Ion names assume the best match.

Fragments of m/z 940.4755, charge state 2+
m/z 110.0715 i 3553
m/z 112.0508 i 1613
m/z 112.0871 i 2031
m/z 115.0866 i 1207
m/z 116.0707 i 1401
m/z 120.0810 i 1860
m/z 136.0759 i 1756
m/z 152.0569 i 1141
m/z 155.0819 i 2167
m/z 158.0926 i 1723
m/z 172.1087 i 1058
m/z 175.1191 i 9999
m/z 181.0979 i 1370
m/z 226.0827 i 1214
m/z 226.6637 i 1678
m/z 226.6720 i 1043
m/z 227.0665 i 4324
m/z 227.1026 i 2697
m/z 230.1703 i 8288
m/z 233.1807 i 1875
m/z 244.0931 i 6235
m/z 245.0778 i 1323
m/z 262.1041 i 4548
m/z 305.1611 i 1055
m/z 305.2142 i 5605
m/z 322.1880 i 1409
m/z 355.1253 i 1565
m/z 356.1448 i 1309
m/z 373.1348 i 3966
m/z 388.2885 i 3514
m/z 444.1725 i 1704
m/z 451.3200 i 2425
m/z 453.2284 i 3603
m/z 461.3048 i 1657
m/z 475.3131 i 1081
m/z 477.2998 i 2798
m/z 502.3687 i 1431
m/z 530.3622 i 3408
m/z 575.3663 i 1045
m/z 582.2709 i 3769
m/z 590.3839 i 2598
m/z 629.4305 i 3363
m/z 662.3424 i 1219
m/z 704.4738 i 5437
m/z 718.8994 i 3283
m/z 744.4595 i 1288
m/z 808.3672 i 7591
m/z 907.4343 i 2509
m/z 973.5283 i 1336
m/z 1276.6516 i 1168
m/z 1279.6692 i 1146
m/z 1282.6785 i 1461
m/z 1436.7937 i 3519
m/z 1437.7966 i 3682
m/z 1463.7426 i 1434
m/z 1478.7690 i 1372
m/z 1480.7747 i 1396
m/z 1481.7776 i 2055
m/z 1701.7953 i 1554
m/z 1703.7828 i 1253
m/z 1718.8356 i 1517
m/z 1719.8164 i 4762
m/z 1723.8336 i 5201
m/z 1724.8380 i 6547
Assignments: {"y1 +R": 175.12, "y2 +F": 322.19, "y3 +M": 453.23, "y4 +E": 582.27, "y6 +PE": 808.37, "y7 +V": 907.43, "y9 +PK[TMTpro]": 1436.79, "y9++": 718.90, "b2 +[Acetyl]-SD": 245.08, "b3 +Q": 373.13, "b4 +A": 444.17, "b6 +PK[TMTpro]": 973.53, "y1-NH3": 158.09, "y2-NH3": 305.16, "b2-H2O": 227.07, "b3-H2O": 355.13, "PEE internal": 356.14, "PK[TMTpro]V internal": 629.43, "imm(R-NH3)": 112.09, "imm(F)": 120.08, "whole tag": 305.21, "y9 M+1": 1437.80}
Interpretation: [Acetyl]-SDQAPK[TMTpro]VPEEMFR
Confidence: 99%
Next best: none close
Modifications: acetylation on the N-terminus and a TMTpro tag on K6
Precursor error: -5.6 ppm
Backbone bonds with an ion: 9 of 12
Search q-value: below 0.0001
Measured neutral mass: 1878.936 Da

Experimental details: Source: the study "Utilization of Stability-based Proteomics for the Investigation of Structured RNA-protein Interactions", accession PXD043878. The origin of the sample is Homo sapiens. Experimental condition: strain: LNCaP; material: nuclear lysate. Digestion: trypsin. Mass spectrometer Orbitrap Exploris 480, fragmentation HCD.